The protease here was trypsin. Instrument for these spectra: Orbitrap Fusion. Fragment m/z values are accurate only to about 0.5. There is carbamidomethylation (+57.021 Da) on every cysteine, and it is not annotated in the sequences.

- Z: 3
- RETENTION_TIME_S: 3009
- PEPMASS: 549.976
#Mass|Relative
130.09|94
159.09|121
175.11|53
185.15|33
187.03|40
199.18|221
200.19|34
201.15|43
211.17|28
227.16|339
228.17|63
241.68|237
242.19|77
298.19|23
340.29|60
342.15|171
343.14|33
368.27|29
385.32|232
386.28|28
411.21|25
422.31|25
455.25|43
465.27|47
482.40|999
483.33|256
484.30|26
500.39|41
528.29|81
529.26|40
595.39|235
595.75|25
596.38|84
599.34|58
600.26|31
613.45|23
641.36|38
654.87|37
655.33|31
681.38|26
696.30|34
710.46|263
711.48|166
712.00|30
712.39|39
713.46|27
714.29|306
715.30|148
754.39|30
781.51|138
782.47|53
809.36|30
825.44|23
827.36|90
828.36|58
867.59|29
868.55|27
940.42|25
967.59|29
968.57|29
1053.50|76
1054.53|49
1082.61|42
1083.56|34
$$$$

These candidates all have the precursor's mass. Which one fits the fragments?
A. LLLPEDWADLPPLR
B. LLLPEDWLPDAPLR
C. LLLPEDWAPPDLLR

(A)
b and y ions matched in the spectrum: 18 for A, 13 for B and 14 for C.

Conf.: very strong, 99%
Marked peaks:
175.11 → y1+
385.32 → y3+
482.40 → y4+
241.68 → y4++
595.39 → y5+
298.19 → y5++
710.46 → y6+
781.51 → y7+
967.59 → y8+
1082.61 → y9+
654.87 → y11++
227.16 → b2+
340.29 → b3+
681.38 → b6+
867.59 → b7+
1053.50 → b9+
368.27 → y3-NH3+
465.27 → y4-NH3+
199.18 → a2+
159.09 → immonium W
386.28 → y3+ isotope
483.33 → y4+ isotope
782.47 → y7+ isotope
1054.53 → b9+ isotope
1083.56 → y9+ isotope